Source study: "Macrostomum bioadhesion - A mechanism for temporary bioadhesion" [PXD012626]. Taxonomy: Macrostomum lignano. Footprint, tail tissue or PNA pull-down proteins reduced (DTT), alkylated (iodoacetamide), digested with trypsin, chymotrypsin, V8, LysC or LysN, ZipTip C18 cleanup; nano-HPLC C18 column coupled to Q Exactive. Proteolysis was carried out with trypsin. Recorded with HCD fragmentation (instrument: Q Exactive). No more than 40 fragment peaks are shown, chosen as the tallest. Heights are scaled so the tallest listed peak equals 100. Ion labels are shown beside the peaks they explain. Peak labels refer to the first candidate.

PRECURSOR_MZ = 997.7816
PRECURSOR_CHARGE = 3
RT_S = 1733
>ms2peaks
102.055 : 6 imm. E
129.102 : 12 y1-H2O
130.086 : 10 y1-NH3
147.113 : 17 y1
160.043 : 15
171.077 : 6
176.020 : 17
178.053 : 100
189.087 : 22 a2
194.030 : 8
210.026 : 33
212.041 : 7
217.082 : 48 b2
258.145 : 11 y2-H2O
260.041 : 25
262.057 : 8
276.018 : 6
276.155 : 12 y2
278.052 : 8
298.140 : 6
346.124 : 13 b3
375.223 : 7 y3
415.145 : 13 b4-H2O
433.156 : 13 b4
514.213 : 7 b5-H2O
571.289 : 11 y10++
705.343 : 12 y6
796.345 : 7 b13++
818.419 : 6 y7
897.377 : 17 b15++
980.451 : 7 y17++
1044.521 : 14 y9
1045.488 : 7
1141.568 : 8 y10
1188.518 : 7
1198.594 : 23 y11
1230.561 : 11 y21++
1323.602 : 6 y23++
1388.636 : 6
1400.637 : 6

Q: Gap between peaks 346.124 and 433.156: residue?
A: The difference is 87.032, which corresponds to serine (S), residue mass 87.032.

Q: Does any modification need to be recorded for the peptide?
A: Yes, carbamidomethylation on C11.

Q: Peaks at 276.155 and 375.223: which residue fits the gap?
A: They sit 99.068 apart, and that matches valine (V) (residue mass 99.068).

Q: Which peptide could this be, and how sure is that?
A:
* SEESVEEIERC[Carbamidomethyl]KDSDGPPEISNEVEK, high

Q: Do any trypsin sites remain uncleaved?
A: 2, located after R10 and K12.

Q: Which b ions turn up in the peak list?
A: b2, b3, b4, b13 and b15.

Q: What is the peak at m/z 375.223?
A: m/z 375.223 represents y3, namely the last 3 residues (VEK), charge 1+.